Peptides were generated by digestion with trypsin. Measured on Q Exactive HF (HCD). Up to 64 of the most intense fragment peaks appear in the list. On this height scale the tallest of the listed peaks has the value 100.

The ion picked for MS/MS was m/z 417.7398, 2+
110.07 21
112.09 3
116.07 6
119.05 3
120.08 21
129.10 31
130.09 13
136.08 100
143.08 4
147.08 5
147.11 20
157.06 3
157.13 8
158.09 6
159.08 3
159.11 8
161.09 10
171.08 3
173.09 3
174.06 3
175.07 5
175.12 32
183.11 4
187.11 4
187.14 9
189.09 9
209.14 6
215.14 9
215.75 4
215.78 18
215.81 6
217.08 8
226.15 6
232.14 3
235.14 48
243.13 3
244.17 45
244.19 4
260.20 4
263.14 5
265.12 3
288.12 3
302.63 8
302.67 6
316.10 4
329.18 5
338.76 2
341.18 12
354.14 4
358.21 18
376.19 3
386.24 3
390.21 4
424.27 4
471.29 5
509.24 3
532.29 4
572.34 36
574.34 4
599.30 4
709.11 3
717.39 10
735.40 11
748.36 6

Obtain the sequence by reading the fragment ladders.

Precursor record: m/z 417.7398 | charge 2+ | neutral mass 833.465 Da.

y-ion ladder, read starting at the C-terminus, from H2O plus a proton (19.018):
y1 147.11: +128.09 = K
y2 244.17: +97.06 = P
y3 358.21: +114.04 = N
y4 471.29: +113.08 = L/I
y5 572.34: +101.05 = T
Final y -> MH+: 262.13 = a gap that could be V + Y

Together the steps give [262.13]TLNPK, with each open stretch written as its mass. Each L may be isoleucine.

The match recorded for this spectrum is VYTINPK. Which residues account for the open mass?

The gap of 262.13 is VY, calculated 262.132.
Whole peptide: calculated 833.465 Da, measured 833.465.

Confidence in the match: 99%
Fragment matches: 136.08: immonium Y | 235.14: a_2 | 244.17: y_2 | 572.34: y_5 | 129.10: y_1-H2O | 147.11: y_1 | 358.21: y_3 | 130.09: y_1-NH3 | 341.18: y_3-NH3 | 717.39: y_6-H2O | 215.14: int(TI) | 187.14: int(TI-CO) | 226.15: y_2-H2O | 329.18: int(TIN) | 263.14: b_2 | 471.29: y_4 | 265.12: int(YT)